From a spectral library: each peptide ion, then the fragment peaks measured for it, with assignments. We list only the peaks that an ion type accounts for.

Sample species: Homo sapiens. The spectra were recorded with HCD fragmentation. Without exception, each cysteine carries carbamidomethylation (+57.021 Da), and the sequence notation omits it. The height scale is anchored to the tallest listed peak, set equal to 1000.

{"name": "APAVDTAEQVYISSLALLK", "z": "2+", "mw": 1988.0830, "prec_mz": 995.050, "peaks": [[129.103,506,"y1-18"],[130.087,216,"y1-17"],[136.076,203,"Y immonium"],[141.102,440,"a2"],[147.113,514,"y1"],[169.097,711,"b2"],[201.124,208,"internal IS"],[240.135,1000,"b3"],[260.197,309,"y2"],[268.166,295,"internal PAV"],[311.208,544,"a4"],[339.203,385,"b4"],[373.281,189,"y3"],[383.193,513,"internal PAVD"],[444.319,218,"y4"],[454.231,395,"b5"],[537.268,134,"b6-18"],[555.278,226,"b6"],[626.316,153,"b7"],[644.434,165,"y6"],[731.467,404,"y7"],[755.357,135,"b8"],[844.550,280,"y8"],[883.417,146,"b9"],[982.484,243,"b10"],[1007.614,661,"y9"],[1106.685,339,"y10"],[1234.744,377,"y11"],[1363.790,458,"y12"],[1434.828,315,"y13"],[1535.880,237,"y14"],[1650.895,518,"y15"]]}
Probability correct: 0.99

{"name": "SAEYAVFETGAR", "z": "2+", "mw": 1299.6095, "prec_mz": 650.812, "peaks": [[102.056,479,"E immonium"],[112.087,134,"R-17 immonium"],[120.081,506,"F immonium"],[129.112,74,"R immonium"],[131.082,643,"a2"],[136.076,905,"Y immonium"],[141.066,80,"b2-18"],[143.118,152,"internal AV-28"],[158.093,142,"y1-17"],[159.077,927,"b2"],[171.113,214,"internal AV"],[175.119,587,"y1"],[230.115,98,"internal TGA"],[265.119,209,"internal EY-28"],[270.108,76,"b3-18"],[288.120,514,"b3"],[293.114,81,"internal EY"],[303.178,77,"y3"],[404.226,304,"y4"],[504.211,139,"b5-18"],[533.269,249,"y5"],[680.338,1000,"y6"],[779.405,696,"y7"],[850.445,785,"y8"],[1013.512,340,"y9"]]}
Probability correct: 0.99

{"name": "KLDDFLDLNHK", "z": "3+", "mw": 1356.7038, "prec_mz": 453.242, "peaks": [[120.081,934,"F immonium"],[129.102,719,"y1-18"],[130.086,128,"y1-17"],[147.113,318,"y1"],[201.124,553,"internal LD-28"],[224.115,109,"internal NH-28"],[229.118,212,"internal LD"],[231.061,104,"internal DD"],[235.108,202,"internal DF-28"],[252.109,336,"internal NH"],[263.102,101,"internal DF"],[266.161,210,"y2-18"],[284.172,518,"y2"],[344.145,250,"internal LDD"],[357.213,380,"b3"],[365.193,151,"internal LNH"],[378.130,161,"internal DDF"],[381.189,231,"y3-17"],[398.215,365,"y3"],[455.213,331,"b4-17"],[472.240,738,"b4"],[480.221,176,"internal DLNH"],[494.271,161,"y4-17"],[511.299,373,"y4"],[591.317,394,"a5"],[601.300,150,"b5-18"],[602.289,173,"b5-17"],[608.317,157,"y5-18"],[609.299,246,"y5-17"],[619.309,547,"b5"],[626.326,1000,"y5"],[739.411,208,"y6"],[847.418,115,"b7"]]}
Probability correct: 0.99

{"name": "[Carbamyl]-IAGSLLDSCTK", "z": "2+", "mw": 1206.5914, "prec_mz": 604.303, "peaks": [[129.102,1000,"a1"],[130.086,91,"y1-17"],[133.043,47,"C(cam) immonium"],[147.113,149,"y1"],[157.097,562,"b1"],[183.112,62,"internal SL-18"],[200.139,369,"a2"],[201.123,57,"internal SL"],[216.098,83,"internal AGS"],[228.134,335,"b2"],[229.118,45,"internal LD"],[240.134,103,"internal GSL-18"],[248.161,93,"y2"],[258.144,109,"internal GSL"],[285.156,199,"b3"],[354.178,193,"b4-18"],[372.187,53,"b4"],[408.191,125,"y3"],[477.213,50,"y4-18"],[495.223,358,"y4"],[592.240,57,"y5-18"],[610.250,390,"y5"],[723.334,512,"y6"],[836.421,174,"y7"],[923.450,96,"y8"],[962.469,62,"y9-18"],[980.473,307,"y9"],[1033.499,119,"y10-18"],[1051.509,443,"y10"]]}
Probability correct: 0.99